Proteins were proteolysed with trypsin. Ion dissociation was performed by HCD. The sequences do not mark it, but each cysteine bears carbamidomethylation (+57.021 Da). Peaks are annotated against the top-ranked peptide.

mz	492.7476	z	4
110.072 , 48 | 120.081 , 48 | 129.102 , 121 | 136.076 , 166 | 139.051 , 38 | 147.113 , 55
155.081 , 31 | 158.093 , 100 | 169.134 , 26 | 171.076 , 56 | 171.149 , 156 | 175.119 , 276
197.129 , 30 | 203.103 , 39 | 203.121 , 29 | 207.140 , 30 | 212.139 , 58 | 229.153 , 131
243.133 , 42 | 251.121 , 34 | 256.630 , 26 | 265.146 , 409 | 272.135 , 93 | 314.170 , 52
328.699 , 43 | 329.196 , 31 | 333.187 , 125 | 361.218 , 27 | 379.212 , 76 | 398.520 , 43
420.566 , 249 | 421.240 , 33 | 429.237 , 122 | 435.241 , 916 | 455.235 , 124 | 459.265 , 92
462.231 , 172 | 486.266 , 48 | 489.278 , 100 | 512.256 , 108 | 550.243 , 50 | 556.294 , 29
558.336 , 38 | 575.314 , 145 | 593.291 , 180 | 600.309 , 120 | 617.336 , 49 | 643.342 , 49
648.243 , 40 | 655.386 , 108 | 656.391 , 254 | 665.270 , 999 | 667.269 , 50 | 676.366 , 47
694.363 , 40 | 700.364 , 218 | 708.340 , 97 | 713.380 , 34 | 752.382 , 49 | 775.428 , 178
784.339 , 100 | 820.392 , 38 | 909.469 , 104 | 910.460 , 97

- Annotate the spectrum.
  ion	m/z
y1 +R	175.12
y3 +AS	333.19
y4 +E	462.23
y5 +L	575.31
y6 +T	676.37
y7 +V	775.43
y11+++	435.24
b4	550.24
b5 +D	665.27
b9+++	398.52
y1-NH3	158.09
y7-H2O++	379.21
y15-NH3++	910.46
b5-NH3	648.24
a2	251.12
int LE	243.13
int DR	272.14
int LEA	314.17
int DVTL	429.24
imm F	120.08

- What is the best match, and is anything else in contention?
  * MFDRDTRRDVTLEASR (very high)

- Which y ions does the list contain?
  y1, y3, y4, y5, y6, y7 and y11.

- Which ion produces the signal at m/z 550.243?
  What appears at m/z 550.243 is b4, namely the first 4 residues (MFDR), charge 1+.

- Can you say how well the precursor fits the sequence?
  Since the calculated m/z is 492.7484, the error works out to -1.5 ppm.

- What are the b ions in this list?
  b4, b5 and b9.